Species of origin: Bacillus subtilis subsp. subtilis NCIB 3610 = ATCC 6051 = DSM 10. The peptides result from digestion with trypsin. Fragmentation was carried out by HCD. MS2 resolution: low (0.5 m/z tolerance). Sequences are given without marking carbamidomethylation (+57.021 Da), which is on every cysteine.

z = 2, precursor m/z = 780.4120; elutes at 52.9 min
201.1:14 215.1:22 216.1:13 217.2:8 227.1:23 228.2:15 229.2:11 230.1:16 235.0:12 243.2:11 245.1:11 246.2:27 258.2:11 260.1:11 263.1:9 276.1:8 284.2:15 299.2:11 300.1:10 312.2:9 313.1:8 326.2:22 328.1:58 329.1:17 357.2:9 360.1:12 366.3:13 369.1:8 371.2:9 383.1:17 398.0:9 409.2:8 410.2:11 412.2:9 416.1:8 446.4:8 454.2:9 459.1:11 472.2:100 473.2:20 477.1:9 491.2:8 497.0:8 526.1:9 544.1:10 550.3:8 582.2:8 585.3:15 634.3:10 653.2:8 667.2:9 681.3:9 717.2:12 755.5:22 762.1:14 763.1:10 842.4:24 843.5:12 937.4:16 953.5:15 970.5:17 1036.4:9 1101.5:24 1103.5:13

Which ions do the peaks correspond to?
215.1 b2, 246.2 y2, 328.1 b3, 459.1 b4, 472.2 y4, 473.2 y4 isotope, 585.3 y5, 755.5 y7, 842.4 y8, 843.5 y8 isotope, 953.5 y9-NH3, 970.5 y9, 1101.5 y10

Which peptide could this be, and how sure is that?
VDLMMQSGLLPEVK [almost certain, 99%]